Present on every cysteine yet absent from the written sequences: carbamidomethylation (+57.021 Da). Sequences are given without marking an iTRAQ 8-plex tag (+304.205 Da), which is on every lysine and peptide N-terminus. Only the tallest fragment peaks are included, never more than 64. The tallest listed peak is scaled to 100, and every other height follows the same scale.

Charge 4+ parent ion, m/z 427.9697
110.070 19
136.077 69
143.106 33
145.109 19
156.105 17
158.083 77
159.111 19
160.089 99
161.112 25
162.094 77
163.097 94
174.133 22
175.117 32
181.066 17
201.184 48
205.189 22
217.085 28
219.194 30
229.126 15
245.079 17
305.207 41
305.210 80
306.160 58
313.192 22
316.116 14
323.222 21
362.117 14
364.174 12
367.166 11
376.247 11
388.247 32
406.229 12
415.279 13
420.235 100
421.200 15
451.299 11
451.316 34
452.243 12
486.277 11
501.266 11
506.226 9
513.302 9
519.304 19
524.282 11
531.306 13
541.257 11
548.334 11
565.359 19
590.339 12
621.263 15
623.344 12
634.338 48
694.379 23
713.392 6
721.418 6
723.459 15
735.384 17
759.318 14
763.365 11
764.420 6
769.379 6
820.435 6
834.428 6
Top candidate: DVDEAYM(+15.99)NK
Posterior probability: 99%
Molecular formula: C59[13C]14H117N17[15N]2O25S
Monoisotopic mass: 1707.8599 Da
Mass error: -6.0 ppm
Backbone bonds with an ion: 7 of 8
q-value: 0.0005
Protein's organism: Felis catus
Precursor neutral mass: 1707.850 Da
Assigned peaks: [(451.316, "y1 +K"), (565.359, "y2 +N"), (420.235, "b1 +D"), (519.304, "b2 +V"), (634.338, "b3 +D"), (763.365, "b4 +E"), (834.428, "b5 +A"), (548.334, "y2-NH3"), (694.379, "y3-H2O"), (735.384, "a4"), (136.077, "immonium Y"), (305.210, "whole tag")]

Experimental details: Sample origin: Felis catus. Conditions of this sample: time: 7 days post-infection. Peptides were generated by digestion with trypsin. Instrument for these spectra: TripleTOF 5600.